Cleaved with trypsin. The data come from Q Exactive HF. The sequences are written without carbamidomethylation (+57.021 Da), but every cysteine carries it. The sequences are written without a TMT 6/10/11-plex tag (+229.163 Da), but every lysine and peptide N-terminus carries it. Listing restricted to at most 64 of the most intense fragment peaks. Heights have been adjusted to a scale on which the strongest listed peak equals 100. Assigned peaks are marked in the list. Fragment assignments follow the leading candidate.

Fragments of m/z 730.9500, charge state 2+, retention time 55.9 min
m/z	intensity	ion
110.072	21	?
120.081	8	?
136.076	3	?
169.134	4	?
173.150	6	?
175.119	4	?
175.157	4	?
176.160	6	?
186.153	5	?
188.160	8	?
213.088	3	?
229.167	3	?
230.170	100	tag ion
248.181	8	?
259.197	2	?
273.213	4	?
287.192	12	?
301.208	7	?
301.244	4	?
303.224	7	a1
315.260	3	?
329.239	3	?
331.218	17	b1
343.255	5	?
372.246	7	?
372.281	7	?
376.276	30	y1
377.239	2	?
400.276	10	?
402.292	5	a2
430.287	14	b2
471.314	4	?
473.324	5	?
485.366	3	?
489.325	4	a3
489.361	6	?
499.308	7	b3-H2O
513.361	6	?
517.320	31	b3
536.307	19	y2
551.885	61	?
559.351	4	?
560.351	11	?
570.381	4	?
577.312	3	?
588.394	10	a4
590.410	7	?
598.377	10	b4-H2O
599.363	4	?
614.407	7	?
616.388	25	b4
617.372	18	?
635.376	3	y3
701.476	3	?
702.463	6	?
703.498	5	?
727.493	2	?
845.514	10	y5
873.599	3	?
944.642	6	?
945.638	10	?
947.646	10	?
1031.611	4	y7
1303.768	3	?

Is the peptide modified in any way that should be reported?
No, none to report.

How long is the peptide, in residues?
Its length is 9 residues.

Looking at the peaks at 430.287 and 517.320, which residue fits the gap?
Observed 87.033, residue mass 87.032, matched to serine (S).

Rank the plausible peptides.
{"TVSVLPVCK": 0.99}